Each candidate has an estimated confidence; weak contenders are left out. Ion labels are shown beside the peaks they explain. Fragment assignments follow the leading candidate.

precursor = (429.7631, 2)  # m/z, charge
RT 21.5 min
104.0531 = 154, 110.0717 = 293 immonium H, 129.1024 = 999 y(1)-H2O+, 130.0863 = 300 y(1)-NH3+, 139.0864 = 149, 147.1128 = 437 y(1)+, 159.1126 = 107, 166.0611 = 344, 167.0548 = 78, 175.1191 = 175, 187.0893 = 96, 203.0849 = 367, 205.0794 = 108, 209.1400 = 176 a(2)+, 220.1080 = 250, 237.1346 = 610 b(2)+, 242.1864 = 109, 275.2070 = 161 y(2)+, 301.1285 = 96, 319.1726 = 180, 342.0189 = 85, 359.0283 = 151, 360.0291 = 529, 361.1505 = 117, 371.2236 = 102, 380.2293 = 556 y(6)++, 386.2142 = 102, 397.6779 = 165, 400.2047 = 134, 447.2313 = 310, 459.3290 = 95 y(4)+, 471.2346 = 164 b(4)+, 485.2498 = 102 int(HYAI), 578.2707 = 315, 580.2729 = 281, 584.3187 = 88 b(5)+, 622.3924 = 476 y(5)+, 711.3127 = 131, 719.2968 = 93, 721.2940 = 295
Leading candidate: VHYAIKK
Confidence: very strong, 99%
Modified residues: none
Error: -0.8 ppm
Explained intensity: 47%
Bond coverage: 6 of 6

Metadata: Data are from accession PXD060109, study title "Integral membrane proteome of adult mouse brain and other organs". The sample derives from Mus musculus. Proteins were subjected to digestion with trypsin.